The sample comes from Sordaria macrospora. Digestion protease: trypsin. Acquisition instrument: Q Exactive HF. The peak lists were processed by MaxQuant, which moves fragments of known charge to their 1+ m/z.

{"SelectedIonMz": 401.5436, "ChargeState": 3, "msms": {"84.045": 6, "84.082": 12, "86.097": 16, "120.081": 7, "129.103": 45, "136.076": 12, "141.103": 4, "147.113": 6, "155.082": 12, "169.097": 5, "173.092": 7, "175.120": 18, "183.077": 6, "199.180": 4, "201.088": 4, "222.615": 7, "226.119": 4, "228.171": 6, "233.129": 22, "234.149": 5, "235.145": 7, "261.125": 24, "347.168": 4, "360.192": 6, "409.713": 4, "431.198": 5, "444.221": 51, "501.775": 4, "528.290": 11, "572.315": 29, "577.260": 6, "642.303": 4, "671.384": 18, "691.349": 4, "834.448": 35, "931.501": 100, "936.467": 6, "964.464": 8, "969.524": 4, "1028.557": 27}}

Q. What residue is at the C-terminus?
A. R, that is, arginine.

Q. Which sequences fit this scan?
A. EAAPYVKPGDR, 99%

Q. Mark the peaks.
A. immonium E-H2O 84.045, immonium K-NH3 84.082, immonium Y 136.076, int. AP-CO 141.103, int. PG 155.082, int. AP 169.097, a2 173.092, y1 175.120, b2-H2O 183.077, b2 201.088, y4++ 222.615, int. VK 228.171, int. PY-CO 233.129, int. PY 261.125, y3 347.168, int. PYV 360.192, y4 444.221, y9++ 501.775, y10-H2O++ 528.290, y5 572.315, y6 671.384, y7 834.448, y8 931.501

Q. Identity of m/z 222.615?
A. The signal at m/z 222.615 corresponds to y4++, namely the last 4 residues (PGDR), charge 2+.